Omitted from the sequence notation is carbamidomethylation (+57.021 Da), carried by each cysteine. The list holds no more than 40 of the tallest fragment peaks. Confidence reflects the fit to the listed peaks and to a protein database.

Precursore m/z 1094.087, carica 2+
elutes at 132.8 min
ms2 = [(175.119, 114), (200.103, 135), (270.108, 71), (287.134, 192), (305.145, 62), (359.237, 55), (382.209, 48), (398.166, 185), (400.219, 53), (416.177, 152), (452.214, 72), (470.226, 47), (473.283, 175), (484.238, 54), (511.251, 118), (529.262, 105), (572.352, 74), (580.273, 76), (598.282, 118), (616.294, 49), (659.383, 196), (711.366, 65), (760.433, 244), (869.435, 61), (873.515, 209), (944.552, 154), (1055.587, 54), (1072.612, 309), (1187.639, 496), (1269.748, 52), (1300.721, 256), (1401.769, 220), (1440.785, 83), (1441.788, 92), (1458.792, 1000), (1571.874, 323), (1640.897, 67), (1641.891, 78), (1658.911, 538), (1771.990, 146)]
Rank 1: ESAQLSLGTIDQALTSVNAIR (confident, 99%)
Elemental formula: C92H159N27O34 | Theoretical neutral mass: 2186.1543 Da | Matched intensity: 94% | Bonds covered: 16 of 20 | Protein: Flagellin (fliC4, Q6H8R2) | Position in protein: 185-205 | Taxon: Bdellovibrio bacteriovorus
Ion assignments: {"1458.792": "y14", "1658.911": "y16", "1187.639": "y11", "1571.874": "y15", "1072.612": "y10", "1300.721": "y12", "760.433": "y7", "1401.769": "y13", "873.515": "y8", "659.383": "y6", "287.134": "internal-SAQ", "398.166": "b4-H2O", "473.283": "y4", "944.552": "y9", "416.177": "b4", "1771.990": "y17", "200.103": "internal-AQ", "511.251": "b5-H2O", "598.282": "b6-H2O", "175.119": "y1", "529.262": "b5", "1441.788": "y14-H2O M+1", "1440.785": "y14-H2O", "1641.891": "y16-NH3", "572.352": "y5", "270.108": "b3-H2O", "1640.897": "y16-H2O", "711.366": "b7-H2O", "869.435": "b9-H2O", "359.237": "y3", "1055.587": "y10-NH3", "400.219": "internal-SAQL", "616.294": "b6"}

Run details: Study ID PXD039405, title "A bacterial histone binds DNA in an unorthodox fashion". Experimental condition: organism: Bdellovibrio bacteriovorus; material: cells; extract: whole cell extract; method: Q Exactive, HCD, 120 min gradient. The digesting enzyme was trypsin. Fragmentation | HCD.